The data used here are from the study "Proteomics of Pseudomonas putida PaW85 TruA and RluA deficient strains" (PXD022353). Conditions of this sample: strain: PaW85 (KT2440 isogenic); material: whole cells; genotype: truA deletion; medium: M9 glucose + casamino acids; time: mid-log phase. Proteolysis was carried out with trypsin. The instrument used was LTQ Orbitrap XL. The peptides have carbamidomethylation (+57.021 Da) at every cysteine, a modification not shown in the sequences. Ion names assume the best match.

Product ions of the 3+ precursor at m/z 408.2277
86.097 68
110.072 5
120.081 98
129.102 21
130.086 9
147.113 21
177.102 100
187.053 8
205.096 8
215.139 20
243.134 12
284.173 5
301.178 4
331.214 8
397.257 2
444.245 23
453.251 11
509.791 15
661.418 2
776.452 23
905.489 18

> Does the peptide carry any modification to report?
None to report.

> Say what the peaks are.
147.113	y1
661.418	y6
331.214	y6++
776.452	y7
905.489	y8
453.251	y8++
509.791	y9++
205.096	b2
129.102	y1-H2O
130.086	y1-NH3
215.139	y4-NH3++
444.245	y8-H2O++
177.102	a2
243.134	internal IE
86.097	imm. L/I
120.081	imm. F

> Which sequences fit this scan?
- GFIEDSKLSVK (0.99)